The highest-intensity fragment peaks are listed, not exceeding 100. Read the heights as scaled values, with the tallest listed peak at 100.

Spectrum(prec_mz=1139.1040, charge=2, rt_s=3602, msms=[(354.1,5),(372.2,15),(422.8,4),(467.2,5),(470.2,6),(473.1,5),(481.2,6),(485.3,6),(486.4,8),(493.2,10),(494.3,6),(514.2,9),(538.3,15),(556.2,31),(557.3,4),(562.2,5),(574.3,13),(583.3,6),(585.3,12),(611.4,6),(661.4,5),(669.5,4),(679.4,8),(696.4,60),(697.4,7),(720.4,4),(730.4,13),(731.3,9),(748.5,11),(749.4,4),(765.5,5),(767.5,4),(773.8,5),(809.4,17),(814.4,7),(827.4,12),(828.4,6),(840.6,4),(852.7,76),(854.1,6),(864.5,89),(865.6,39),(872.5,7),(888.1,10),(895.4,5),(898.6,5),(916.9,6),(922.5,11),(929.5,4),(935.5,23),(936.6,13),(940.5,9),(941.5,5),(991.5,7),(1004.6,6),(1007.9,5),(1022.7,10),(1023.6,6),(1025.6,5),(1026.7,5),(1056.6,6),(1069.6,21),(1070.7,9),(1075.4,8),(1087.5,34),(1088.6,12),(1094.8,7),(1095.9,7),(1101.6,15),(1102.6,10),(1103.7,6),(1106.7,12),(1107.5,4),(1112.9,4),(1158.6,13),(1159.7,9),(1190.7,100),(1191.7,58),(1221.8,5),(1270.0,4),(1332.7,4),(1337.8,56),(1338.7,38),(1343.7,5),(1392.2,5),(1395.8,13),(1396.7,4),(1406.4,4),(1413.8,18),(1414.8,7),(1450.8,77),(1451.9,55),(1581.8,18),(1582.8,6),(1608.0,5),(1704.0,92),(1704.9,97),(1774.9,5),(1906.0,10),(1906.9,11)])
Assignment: TDGATGAPGVLFAPSAPAPNLPAGK, 0.99
PTMs: none
Error: +5.9 ppm
Backbone bonds with an ion: 12 of 24
Source protein: Neurexin-2 (Nrxn2, E9Q7X7)
Measured neutral mass: 2276.193 Da
Order taken from the database: T1-G6, P8-V10, P19-L21, P22-K25
Fragment ions:
372.2 y4
467.2 y5-H2O
556.2 b7-H2O
557.3 b7-H2O 13C
574.3 b7
669.5 y14++
679.4 y7-NH3
696.4 y7
697.4 y7 13C
767.5 y8
809.4 b10-H2O
827.4 b10
828.4 b10 13C
852.7 y18++
864.5 y9
865.6 y9 13C
888.1 y19++
922.5 b11-H2O
935.5 y10
936.6 y10 13C
940.5 b11
941.5 b11 13C
1004.6 y11-H2O
1022.7 y11
1023.6 y11 13C
1069.6 b12-H2O
1070.7 b12-H2O 13C
1087.5 b12
1101.6 y12-H2O
1158.6 b13
1159.7 b13 13C
1190.7 y13
1191.7 y13 13C
1337.8 y14
1338.7 y14 13C
1395.8 b16-H2O
1413.8 b16
1414.8 b16 13C
1450.8 y15
1451.9 y15 13C
1581.8 b18
1582.8 b18 13C
1704.0 y18
1704.9 y18 13C
1906.0 b21
1906.9 b21 13C

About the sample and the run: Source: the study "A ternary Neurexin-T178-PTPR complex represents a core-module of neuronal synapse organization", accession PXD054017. The study covers Mus musculus and Rattus norvegicus. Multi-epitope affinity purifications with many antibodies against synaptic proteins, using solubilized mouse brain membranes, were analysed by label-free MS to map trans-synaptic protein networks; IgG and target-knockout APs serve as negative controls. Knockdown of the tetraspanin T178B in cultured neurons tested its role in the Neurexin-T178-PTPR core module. Experimental condition: material: brain membrane fraction; treatment: affinity purification with anti-NRX1-3; method: Orbitrap Elite, CID top10. Peptides were produced with trypsin as the protease. Precursor fragmentation: CID. Fragment masses are of low resolution, good to about 0.5 m/z.